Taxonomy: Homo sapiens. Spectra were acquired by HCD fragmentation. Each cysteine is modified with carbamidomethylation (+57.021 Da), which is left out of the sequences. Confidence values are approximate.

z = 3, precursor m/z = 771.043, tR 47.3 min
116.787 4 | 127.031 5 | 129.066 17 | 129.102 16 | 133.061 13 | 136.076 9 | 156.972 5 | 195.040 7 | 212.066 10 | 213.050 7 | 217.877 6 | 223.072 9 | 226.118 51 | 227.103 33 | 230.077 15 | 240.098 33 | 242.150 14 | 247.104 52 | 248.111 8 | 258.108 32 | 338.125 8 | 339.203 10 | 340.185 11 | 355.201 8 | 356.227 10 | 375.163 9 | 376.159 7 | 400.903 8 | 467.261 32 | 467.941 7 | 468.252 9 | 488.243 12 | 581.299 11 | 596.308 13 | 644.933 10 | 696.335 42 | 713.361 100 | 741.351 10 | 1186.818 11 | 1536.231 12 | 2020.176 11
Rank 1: EQPEKEPELQQYVPQLQNN (confidence 90%)
Modified residues: none; Molecular formula: C100H155N27O36; Calculated mass: 2310.1128 Da; From protein: Eukaryotic translation initiation factor 3 subunit A (EIF3A, Q14152)
Fragment ions:
- y6, 713.361
- y2, 247.104
- int(QP), 226.118
- y6-17, 696.335
- b2-18, 240.098
- int(PE), 227.103
- b2, 258.108
- int(PQLQ), 467.261
- y2-17, 230.077
- int(LQ), 242.150
- y1, 133.061
- int(PELQQ), 596.308
- y4, 488.243
- int(PEL), 340.185
- b6, 741.351
- int(PQL), 339.203
- immonium Y, 136.076
- y3, 375.163
- int(PEK), 355.201